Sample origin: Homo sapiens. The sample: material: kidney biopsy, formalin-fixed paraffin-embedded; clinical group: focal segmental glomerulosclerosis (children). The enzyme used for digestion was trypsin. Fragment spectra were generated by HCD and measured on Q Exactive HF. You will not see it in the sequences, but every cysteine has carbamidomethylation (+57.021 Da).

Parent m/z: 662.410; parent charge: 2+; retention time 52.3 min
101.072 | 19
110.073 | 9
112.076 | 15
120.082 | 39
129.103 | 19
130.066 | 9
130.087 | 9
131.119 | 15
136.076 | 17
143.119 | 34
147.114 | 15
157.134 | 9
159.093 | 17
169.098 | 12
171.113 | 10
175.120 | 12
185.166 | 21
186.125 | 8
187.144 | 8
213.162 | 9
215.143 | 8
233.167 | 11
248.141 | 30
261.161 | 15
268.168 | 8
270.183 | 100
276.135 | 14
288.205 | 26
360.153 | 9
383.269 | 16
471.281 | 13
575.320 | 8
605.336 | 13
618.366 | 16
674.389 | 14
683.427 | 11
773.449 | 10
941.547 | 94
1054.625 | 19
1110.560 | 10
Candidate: LK[Formyl]LPAVVTADLR
Reliability: tentative
Runners-up: [Formyl]-LKLPAVVTADLR, doubtful
Source protein: Electron transfer flavoprotein subunit beta (ETFB, P38117) | Position in protein: 175-186 | Taxon: Homo sapiens
Fragment annotation for the first candidate: 143.119 (AV-CO internal), 169.098 (PA internal), 171.113 (AV internal), 175.120 (y(1)), 268.168 (PAV internal), 270.183 (b(2)), 288.205 (y(2)), 383.269 (b(3)), 471.281 (y(9)++), 575.320 (y(5)), 674.389 (y(6)), 773.449 (y(7)), 941.547 (y(9)), 1054.625 (y(10))